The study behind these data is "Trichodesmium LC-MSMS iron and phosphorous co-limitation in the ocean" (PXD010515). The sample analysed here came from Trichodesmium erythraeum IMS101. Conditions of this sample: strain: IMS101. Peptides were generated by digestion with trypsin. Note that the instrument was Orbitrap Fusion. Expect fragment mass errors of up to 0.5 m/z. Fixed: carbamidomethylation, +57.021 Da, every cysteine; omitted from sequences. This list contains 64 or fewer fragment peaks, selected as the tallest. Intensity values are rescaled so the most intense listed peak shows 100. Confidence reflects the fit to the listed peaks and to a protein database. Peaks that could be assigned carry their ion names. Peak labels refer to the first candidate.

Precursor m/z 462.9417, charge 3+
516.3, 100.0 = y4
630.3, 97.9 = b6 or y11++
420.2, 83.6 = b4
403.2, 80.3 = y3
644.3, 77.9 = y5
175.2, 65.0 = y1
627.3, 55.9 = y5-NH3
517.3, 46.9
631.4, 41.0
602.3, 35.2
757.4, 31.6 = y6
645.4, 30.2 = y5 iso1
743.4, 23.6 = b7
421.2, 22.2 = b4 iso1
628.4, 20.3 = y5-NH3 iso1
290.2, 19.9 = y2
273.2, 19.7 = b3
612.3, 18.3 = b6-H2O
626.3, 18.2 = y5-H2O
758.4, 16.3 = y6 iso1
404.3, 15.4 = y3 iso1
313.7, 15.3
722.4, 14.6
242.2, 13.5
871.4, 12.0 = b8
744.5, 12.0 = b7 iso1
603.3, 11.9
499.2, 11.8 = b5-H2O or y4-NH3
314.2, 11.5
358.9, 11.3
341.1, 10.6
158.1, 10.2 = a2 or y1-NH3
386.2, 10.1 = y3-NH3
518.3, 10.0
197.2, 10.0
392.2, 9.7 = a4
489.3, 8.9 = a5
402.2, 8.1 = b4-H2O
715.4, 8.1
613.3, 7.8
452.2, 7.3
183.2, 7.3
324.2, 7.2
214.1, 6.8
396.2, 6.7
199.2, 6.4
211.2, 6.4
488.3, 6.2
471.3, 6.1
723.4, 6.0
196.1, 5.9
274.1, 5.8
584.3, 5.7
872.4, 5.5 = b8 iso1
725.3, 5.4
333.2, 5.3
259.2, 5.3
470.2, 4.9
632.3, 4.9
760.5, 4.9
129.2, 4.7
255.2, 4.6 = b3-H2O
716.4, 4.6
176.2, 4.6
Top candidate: KGSFPLLQILDR [firm, 99%]
Modified residues: none
Error: +0.1 ppm
Backbone bonds with an ion: 8 of 11
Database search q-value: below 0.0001
Species: Trichodesmium erythraeum
Residues whose order the peaks leave open: K1-S3, P5-L6